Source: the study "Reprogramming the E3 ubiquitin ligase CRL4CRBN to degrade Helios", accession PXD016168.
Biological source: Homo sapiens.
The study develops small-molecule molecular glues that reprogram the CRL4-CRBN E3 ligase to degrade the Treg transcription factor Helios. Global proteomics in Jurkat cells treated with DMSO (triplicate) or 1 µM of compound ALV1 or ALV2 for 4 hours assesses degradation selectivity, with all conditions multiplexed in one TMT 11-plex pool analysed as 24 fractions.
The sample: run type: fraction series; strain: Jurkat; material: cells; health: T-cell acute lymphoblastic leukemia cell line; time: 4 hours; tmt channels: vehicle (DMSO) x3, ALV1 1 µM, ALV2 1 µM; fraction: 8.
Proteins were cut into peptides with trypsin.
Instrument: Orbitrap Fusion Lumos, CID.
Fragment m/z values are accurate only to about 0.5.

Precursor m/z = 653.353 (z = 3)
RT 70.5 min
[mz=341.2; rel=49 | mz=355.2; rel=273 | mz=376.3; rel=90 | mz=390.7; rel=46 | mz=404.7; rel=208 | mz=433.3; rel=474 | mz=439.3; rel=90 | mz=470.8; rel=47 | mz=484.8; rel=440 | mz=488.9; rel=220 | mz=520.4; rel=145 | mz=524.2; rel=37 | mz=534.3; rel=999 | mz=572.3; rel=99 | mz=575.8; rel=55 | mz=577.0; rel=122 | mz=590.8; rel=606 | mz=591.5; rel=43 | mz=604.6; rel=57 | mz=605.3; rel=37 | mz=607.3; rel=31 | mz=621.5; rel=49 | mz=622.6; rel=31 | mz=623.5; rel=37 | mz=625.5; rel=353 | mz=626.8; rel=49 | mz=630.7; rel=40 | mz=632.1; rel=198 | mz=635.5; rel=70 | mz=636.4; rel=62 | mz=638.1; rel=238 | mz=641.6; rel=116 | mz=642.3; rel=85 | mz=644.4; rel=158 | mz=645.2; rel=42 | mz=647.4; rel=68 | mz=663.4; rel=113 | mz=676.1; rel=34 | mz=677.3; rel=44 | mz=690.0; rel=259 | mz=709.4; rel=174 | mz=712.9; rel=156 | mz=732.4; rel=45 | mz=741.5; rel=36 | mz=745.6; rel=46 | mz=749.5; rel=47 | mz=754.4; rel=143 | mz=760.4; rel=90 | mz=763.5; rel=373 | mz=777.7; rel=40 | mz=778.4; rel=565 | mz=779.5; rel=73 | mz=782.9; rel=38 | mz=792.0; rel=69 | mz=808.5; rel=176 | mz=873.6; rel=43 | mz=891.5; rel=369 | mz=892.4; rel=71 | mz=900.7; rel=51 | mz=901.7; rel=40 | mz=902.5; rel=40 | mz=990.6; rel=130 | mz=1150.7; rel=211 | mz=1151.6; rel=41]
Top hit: [TMT6plex]-DLNHVC[Carbamidomethyl]VIS[Formyl]ETGK[TMT6plex]
Confidence in the match: 0.90
Chemical formula: C78[13C]8H142N20[15N]2O27S | Matched intensity: 68% | Backbone bonds with an ion: 10 of 12 | Species: Homo sapiens | Order not shown by the fragments: D1-N3
Marked peaks:
355.2: b4++
376.3: y1
404.7: b5++
433.3: y2
484.8: b6++
534.3: y3
572.3: b3
575.8: y8++
590.8: b8++
625.5: y9++
663.4: y4
709.4: b4
712.9: b10++
754.4: b11-H2O++
760.4: y5-H2O
763.5: b11++
778.4: y5
779.5: y5 iso1
792.0: b12++
808.5: b5
891.5: y6
892.4: y6 iso1
990.6: y7
1150.7: y8
1151.6: y8 iso1